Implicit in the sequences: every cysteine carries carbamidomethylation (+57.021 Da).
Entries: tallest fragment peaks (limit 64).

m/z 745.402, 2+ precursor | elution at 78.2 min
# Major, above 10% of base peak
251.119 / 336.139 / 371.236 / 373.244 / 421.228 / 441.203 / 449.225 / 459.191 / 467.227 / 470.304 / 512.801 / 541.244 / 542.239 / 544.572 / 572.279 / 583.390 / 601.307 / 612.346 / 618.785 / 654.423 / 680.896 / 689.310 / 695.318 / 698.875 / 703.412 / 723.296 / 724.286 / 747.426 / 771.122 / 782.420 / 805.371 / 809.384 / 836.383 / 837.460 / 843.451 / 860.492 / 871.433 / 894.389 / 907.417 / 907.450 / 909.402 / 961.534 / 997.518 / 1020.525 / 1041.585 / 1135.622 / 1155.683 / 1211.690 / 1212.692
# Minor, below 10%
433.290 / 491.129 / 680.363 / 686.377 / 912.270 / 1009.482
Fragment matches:
251.119  a2
336.139  b3
371.236  y3
421.228  a4
449.225  b4
470.304  y4
583.390  y5
654.423  y6
723.296  b6
836.383  b7
907.417  b8
1041.585  y9
1211.690  y11
Ranked matches: {"MFGICNLAIVPVR": 0.99}
Formula: C67H112N18O16S2
Bonds covered: 8 of 12
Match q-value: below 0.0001
Protein: SH3 domain-containing protein (SAMN05444388_102141, A0A1M6XPC8)
Position in protein: 1-13
Organism: Flavobacterium johnsoniae
Neutral mass: 1488.789 Da

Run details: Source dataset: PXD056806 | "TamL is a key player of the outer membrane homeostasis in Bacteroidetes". The sample analysed here came from Flavobacterium johnsoniae. The sample: medium: CYE medium. Proteins were proteolysed with trypsin. Spectra from timsTOF Pro.